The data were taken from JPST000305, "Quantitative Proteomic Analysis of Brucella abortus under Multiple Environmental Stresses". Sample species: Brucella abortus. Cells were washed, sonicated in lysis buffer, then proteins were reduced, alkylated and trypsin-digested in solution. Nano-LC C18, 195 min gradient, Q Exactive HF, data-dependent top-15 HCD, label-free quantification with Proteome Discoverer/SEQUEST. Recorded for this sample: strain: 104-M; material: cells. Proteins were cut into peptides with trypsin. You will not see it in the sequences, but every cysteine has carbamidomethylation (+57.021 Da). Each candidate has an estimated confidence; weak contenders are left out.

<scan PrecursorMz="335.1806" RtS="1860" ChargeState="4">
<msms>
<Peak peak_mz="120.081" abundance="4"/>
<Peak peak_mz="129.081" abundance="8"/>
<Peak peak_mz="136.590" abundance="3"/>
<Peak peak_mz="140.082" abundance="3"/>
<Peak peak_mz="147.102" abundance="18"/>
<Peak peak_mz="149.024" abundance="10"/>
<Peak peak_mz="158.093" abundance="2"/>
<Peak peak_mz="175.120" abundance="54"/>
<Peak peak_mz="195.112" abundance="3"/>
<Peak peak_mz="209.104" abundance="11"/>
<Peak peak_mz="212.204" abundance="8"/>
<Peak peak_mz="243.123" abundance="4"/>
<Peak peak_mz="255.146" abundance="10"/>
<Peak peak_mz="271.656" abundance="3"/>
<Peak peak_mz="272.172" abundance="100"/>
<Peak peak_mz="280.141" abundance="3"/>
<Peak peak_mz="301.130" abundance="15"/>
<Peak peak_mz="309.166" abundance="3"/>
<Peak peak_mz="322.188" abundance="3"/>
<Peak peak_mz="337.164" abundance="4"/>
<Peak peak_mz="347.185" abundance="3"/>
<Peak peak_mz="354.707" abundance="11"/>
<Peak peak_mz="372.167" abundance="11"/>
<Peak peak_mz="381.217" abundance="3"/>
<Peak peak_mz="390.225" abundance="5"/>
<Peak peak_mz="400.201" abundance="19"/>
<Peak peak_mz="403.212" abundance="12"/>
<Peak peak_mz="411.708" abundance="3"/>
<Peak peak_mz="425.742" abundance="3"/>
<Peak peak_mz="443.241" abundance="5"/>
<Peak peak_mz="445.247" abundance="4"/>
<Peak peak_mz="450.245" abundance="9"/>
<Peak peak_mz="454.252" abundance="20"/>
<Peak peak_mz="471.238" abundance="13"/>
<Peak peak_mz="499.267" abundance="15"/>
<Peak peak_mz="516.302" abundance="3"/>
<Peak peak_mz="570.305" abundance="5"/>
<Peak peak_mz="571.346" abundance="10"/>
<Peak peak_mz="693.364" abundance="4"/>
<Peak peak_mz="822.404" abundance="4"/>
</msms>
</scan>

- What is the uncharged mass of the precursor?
  From (m/z − 1.00728) × 4 we get 1336.693 Da.

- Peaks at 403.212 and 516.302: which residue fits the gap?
  A residue mass of 113.084, that of leucine or isoleucine (L/I), matches the observed gap of 113.090.

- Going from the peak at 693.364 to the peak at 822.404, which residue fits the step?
  That is a gap of 129.040, so it matches glutamate (E) (residue mass 129.043).

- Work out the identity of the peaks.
  - y2^2+, 136.590
- y1-17, 158.093
- y1, 175.120
- int(AH), 209.104
- y2-17, 255.146
- y2, 272.172
- int(AAH), 280.141
- a4, 309.166
- int(AHL), 322.188
- b4, 337.164
- b7^2+, 347.185
- y6-17^2+, 372.167
- y3, 403.212
- b8^2+, 411.708
- b5, 450.245
- y4-17, 499.267
- y4, 516.302
- b7, 693.364
- b8, 822.404

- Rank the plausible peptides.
  GAAHLKDELMPR - 99%

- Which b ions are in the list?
  b4, b5, b7 and b8.

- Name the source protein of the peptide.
  Argininosuccinate synthase (argG, Q57FU2), residues 302 to 313.

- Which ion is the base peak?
  m/z 272.172 is y2: the last 2 residues (PR), charge 1+.